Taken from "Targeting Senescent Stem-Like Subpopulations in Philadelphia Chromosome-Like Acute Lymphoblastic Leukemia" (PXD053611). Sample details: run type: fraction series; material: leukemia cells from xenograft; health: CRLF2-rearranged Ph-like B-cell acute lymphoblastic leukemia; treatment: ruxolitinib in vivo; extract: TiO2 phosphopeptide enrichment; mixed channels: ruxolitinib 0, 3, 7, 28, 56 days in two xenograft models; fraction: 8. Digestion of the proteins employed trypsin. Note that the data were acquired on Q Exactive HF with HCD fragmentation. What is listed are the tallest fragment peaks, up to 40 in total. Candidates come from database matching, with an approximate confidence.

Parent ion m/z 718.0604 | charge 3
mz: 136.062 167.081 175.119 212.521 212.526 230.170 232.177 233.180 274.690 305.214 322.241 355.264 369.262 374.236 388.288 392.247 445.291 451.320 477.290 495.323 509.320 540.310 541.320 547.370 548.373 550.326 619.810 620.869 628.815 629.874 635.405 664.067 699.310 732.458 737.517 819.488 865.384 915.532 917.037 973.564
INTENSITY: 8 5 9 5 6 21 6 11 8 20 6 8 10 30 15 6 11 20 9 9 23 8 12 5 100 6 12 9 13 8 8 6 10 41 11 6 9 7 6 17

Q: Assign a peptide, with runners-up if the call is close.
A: [TMTpro]-K[TMTpro]M[Oxidation]S[Phospho]QPGSPSPK[TMTpro] (prob. 99%)

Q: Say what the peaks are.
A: 451.320: y1, 548.373: y2, 274.690: y2^2+, 635.405: y3, 732.458: y4, 819.488: y5, 973.564: y7, 737.517: b1, 369.262: b1^2+, 477.290: b3-98^2+, 541.320: b4-98^2+, 305.214: whole tag

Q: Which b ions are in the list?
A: b1.

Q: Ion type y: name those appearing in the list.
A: y1, y2, y3, y4, y5 and y7.

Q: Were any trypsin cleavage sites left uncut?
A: Uncut after K1; total 1.